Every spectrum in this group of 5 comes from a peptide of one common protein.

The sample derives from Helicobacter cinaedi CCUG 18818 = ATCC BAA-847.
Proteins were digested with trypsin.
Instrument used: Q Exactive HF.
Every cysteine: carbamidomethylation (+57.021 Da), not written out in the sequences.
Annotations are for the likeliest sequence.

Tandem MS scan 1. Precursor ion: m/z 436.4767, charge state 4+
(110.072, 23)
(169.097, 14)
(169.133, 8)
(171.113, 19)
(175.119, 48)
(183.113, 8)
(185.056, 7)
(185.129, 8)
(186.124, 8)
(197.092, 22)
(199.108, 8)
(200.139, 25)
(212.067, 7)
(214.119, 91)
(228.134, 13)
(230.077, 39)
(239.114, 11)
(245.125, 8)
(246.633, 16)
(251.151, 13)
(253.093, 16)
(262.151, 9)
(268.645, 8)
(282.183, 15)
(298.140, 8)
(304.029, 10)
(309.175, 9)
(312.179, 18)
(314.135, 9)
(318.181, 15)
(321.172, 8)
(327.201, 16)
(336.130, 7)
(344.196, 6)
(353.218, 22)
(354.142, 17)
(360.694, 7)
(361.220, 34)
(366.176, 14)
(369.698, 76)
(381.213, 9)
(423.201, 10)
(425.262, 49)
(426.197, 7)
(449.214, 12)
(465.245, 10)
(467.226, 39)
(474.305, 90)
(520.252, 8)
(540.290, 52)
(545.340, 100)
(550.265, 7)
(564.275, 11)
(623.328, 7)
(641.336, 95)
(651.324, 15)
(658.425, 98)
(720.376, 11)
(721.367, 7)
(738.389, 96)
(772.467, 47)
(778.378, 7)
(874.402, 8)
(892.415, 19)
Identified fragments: 175.12: y1 +R | 312.18: y2 +H | 425.26: y3 +L | 540.29: y4 +D | 641.34: y5 +T | 321.17: y5(2+) | 738.39: y6 +P | 369.70: y6(2+) | 366.18: b3 +IDH | 467.23: b4 +T | 564.28: b5 +P | 778.38: b7 +VD | 892.42: b8 +N | 623.33: y5-18 | 720.38: y6-18 | 721.37: y6-17 | 360.69: y6-18(2+) | 449.21: b4-18 | 874.40: b8-18 | 314.14: PTD internal | 336.13: DHT-18 internal | 354.14: DHT internal | 426.20: PVDN internal | 110.07: imm(H)
Candidate peptides:
- IDHTPVDNLPTDLHR 99%
Looks chimeric with: VNLAIVSR/2 at m/z 436.27, with 214.12: b2 | 262.15: y2 | 327.20: b3 | 361.22: y3 | 474.31: y4 | 545.34: y5 | 658.43: y6 | 772.47: y7

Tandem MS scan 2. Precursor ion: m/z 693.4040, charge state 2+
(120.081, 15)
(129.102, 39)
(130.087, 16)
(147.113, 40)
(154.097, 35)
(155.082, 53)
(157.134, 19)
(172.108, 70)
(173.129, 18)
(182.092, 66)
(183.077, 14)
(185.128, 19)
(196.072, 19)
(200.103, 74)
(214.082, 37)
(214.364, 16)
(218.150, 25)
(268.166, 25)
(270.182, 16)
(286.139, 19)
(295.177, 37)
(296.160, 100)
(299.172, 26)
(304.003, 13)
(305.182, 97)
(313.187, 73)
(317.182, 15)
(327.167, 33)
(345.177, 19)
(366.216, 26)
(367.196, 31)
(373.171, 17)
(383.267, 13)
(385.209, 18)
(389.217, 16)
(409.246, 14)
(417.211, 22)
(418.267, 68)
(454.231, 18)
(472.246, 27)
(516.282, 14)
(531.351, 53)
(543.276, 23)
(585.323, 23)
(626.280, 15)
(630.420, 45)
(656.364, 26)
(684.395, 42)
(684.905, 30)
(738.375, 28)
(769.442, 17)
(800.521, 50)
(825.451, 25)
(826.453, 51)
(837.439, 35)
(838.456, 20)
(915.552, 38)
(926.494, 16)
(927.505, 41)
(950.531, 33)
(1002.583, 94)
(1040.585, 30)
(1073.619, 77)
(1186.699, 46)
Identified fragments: 147.11: y1 +K | 218.15: y2 +A | 305.18: y3 +S | 418.27: y4 +I | 531.35: y5 +I | 630.42: y6 +V | 800.52: y8 +GI | 915.55: y9 +D | 1002.58: y10 +S | 1073.62: y11 +A | 1186.70: y12 +L | 200.10: b2 +QA | 313.19: b3 +L | 129.10: y1-18 | 130.09: y1-17 | 182.09: b2-18 | 183.08: b2-17 | 295.18: b3-18 | 296.16: b3-17 | 366.22: b4-18 | 367.20: b4-17 | 454.23: b5-17 | 626.28: b7-17 | 738.38: b8-18 | 837.44: b9-18 | 950.53: b10-18 | 172.11: a2 | 684.40: precursor-18(2+) | 157.13: AL-28 internal | 185.13: AL internal | 270.18: GIV internal | 286.14: DGI internal | 373.17: SDGI internal | 383.27: GIVI internal | 385.21: DGIV internal
Candidate peptides:
- QALASDGIVIISAK 99%

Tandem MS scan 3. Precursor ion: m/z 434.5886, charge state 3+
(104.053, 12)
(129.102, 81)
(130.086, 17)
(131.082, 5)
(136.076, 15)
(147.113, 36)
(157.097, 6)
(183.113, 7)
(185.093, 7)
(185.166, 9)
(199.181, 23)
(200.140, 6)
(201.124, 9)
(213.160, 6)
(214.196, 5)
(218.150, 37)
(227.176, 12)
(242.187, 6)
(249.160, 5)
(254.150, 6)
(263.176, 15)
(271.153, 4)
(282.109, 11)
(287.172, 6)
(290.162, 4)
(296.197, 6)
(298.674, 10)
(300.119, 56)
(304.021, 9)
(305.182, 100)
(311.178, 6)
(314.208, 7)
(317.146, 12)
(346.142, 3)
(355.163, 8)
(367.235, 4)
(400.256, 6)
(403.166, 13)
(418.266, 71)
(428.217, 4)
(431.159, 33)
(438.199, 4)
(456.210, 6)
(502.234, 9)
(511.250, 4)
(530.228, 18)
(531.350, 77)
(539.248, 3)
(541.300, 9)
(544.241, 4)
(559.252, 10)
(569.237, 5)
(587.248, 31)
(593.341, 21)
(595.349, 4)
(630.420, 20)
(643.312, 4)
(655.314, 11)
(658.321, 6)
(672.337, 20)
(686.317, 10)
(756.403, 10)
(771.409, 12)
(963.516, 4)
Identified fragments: 147.11: y1 +K | 218.15: y2 +A | 305.18: y3 +S | 418.27: y4 +I | 531.35: y5 +I | 630.42: y6 +V | 963.52: y9 +SDM | 242.19: b2 +IK | 541.30: b5 +PSD | 271.15: b5(2+) | 672.34: b6 +M | 771.41: b7 +V | 129.10: y1-18 | 130.09: y1-17 | 200.14: y2-18 | 201.12: y2-17 | 287.17: y3-18 | 400.26: y4-18 | 655.31: b6-17 | 157.10: PS-28 internal | 185.09: PS internal | 185.17: VI-28 internal | 199.18: II-28 internal | 213.16: VI internal | 227.18: II internal | 282.11: PSD-18 internal | 296.20: IIS-18 internal | 300.12: PSD internal | 314.21: IIS internal | 346.14: DMV internal | 428.22: KPSD internal | 431.16: PSDM internal | 530.23: PSDMV internal | 643.31: PSDMVI internal | 104.05: imm(M)
Candidate peptides:
- IKPSDMVIISAK 99%

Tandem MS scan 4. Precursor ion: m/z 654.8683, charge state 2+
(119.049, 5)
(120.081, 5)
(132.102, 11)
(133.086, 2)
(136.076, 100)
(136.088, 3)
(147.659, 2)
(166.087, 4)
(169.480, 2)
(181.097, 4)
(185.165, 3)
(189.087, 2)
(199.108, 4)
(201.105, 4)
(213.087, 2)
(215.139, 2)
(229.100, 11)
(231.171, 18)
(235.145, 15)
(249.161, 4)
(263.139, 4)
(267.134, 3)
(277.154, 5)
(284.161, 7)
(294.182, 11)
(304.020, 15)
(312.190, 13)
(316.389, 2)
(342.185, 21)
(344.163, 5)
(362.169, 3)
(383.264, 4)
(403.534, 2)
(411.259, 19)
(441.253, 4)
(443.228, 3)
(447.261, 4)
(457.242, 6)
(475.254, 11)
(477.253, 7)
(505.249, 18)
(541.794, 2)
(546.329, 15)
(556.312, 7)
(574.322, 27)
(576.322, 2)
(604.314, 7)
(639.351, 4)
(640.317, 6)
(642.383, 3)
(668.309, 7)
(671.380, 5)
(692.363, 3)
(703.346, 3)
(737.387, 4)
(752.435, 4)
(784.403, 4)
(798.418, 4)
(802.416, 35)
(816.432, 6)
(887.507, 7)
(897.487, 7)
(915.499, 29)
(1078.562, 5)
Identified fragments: 132.10: y1 +I | 231.17: y2 +V | 362.17: b3 +YPT | 475.25: b4 +I | 574.32: b5 +V | 671.38: b6 +P | 802.42: b7 +M | 915.50: b8 +I | 1078.56: b9 +Y | 344.16: b3-18 | 457.24: b4-18 | 556.31: b5-18 | 784.40: b7-18 | 897.49: b8-18 | 447.26: a4 | 546.33: a5 | 887.51: a8 | 181.10: PT-18 internal | 199.11: PT internal | 201.11: PM-28 internal | 215.14: TI internal | 229.10: PM internal | 235.15: YV-28 internal | 249.16: IY-28 internal | 263.14: YV internal | 277.15: IY internal | 294.18: PTI-18 internal | 312.19: PTI internal | 342.19: PMI internal | 411.26: PTIV internal | 441.25: IVPM internal | 505.25: PMIY internal | 604.31: PMIYV internal | 639.35: PTIVPM internal | 136.08: imm(Y)
Candidate peptides:
- YPTIVPMIYVI 98%

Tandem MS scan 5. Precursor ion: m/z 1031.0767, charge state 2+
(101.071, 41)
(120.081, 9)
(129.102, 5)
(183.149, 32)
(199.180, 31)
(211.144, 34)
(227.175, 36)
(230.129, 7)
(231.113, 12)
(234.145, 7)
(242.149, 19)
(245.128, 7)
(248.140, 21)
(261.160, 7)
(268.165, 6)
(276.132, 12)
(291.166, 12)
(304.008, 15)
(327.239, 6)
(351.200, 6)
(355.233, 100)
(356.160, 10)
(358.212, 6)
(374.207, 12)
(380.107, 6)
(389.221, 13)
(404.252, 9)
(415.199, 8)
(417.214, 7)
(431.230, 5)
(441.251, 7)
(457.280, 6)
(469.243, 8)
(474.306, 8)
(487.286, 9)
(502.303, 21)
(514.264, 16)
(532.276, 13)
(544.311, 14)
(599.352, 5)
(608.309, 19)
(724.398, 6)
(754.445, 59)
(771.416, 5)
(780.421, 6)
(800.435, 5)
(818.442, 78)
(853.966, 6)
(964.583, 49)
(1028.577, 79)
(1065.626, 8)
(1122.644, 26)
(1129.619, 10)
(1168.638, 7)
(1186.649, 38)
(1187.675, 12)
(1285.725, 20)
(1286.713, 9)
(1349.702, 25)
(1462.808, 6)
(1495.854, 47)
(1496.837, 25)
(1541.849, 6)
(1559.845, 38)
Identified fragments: 234.15: y2 +SK | 291.17: y3 +G | 404.25: y4 +I | 608.31: y6 +GM[+15.9949] | 818.44: y8 +PL | 1028.58: y10 +PL | 1129.62: y11 +T | 1186.65: y12 +G | 1349.70: y13 +Y | 1462.81: y14 +I | 1559.85: y15 +P | 780.42: y15(2+) | 853.97: y16(2+) +F | 227.18: b2 +LL | 355.23: b3 +Q | 502.30: b4 +F | 599.35: b5 +P | 129.10: y1-18 | 487.29: y5-64 | 544.31: y6-64 | 754.45: y8-64 | 800.44: y8-18 | 964.58: y10-64 | 1065.63: y11-64 | 1122.64: y12-64 | 1168.64: y12-18 | 1495.85: y15-64 | 1541.85: y15-18 | 771.42: y15-18(2+) | 199.18: a2 | 327.24: a3 | 474.31: a4 | 183.15: PI-28 internal | 211.14: PI internal | 242.15: LQ internal | 245.13: FP internal | 248.14: QF-28 internal | 268.17: PLG internal | 276.13: QF internal | 358.21: FPI internal | 374.21: PIY internal | 415.20: PLGM[+15.9949] internal | 431.23: PIYG internal | 532.28: PIYGT internal | 101.07: imm(Q) | 120.08: imm(F)
Candidate peptides:
- LLQFPIYGTPLPLGM[+15.9949]IGSK 99%

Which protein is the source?
Ribonuclease J (rnj, A0AAI8MQ03).

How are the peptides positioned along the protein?
LLQFPIYGTPLPLGMIGSK (247-265), IDHTPVDNLPTDLHR (326-340), IKPSDMVIISAK (481-492), QALASDGIVIISAK (619-632), YPTIVPMIYVI (702-712).

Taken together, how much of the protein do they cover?
In residues: 71 of 712, or 10%.